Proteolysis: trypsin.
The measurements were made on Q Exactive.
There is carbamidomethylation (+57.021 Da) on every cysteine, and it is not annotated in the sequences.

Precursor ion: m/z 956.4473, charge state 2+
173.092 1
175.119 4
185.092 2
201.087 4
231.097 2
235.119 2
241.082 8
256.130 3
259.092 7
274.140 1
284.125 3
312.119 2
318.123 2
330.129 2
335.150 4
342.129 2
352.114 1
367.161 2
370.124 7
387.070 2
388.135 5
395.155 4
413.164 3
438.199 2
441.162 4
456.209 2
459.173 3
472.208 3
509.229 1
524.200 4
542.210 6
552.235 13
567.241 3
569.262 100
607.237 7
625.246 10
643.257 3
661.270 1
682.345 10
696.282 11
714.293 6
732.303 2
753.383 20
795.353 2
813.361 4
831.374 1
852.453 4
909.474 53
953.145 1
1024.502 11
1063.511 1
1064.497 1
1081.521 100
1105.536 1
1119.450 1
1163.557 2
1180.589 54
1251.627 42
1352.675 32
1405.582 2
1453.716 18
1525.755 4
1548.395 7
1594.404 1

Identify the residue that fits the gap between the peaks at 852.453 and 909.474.
Observed difference: 57.021. Matching residue: glycine (G). Residue mass: 57.021.

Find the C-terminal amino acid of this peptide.
Arginine, written R.

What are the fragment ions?
y1 (175.12) | y2 (335.15) | y3 (472.21) | y4 (569.26) | y5 (682.35) | y6 (753.38) | y7 (852.45) | y8 (909.47) | y9 (1024.50) | y10 (1081.52) | y11 (1180.59) | y12 (1251.63) | y13 (1352.68) | y14 (1453.72) | b2 (259.09) | b3 (388.14) | b4 (459.17) | b6 (661.27) | b7 (732.30) | b8 (831.37) | y2-NH3 (318.12) | y4-NH3 (552.24) | y10-H2O (1063.51) | y10-NH3 (1064.50) | y11-NH3 (1163.56) | b2-H2O (241.08) | b3-H2O (370.12) | b4-H2O (441.16) | b5-H2O (542.21) | b6-H2O (643.26) | b7-H2O (714.29) | b8-H2O (813.36) | a2 (231.10) | internal-AT (173.09) | internal-EA (201.09) | internal-PH (235.12) | internal-ATT-H2O (256.13) | internal-ATT (274.14) | internal-EEA-H2O (312.12) | internal-EEA (330.13)

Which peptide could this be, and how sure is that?
1. EEEATTAVGDGVAIPHCR 0.99

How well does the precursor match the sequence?
Since the calculated m/z is 956.4469, the error works out to +0.4 ppm.